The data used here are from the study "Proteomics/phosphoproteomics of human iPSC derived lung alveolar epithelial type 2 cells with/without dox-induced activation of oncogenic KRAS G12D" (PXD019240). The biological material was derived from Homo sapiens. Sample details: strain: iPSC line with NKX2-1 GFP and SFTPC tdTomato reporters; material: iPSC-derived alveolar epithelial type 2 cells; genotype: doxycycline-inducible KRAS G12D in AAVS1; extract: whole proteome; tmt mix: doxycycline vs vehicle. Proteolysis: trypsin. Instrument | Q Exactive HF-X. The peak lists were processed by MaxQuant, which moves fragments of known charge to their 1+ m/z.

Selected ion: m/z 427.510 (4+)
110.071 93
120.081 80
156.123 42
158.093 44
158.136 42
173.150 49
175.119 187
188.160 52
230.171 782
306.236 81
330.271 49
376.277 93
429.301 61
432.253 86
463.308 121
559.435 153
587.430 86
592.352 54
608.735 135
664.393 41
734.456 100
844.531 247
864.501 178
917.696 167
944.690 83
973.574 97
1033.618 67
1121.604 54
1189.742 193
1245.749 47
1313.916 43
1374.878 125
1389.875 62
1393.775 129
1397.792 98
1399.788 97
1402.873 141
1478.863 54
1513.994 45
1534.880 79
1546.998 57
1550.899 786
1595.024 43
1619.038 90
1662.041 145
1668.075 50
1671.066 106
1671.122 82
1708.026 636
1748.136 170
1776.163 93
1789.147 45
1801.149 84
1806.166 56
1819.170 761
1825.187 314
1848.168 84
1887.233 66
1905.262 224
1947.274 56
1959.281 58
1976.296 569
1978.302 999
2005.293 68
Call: (tmt)-K(tmt)AADEAK(tmt)MR
Est. probability: 90%
Mods: a TMT 6/10/11-plex tag on the N-terminus, a TMT 6/10/11-plex tag on K1 and a TMT 6/10/11-plex tag on K7 | Elemental formula: C65[13C]12H134N17[15N]3O20S | Theoretical neutral mass: 1706.0118 Da | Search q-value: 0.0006 | Order taken from the database: A2-D4, A6-M8
What each peak is: 230.171 intact tag, 844.531 b4+, 175.119 y1+, 559.435 a1+, 734.456 y4+, 973.574 b5+, 432.253 y5++, 587.430 b1+, 158.093 y1-NH3+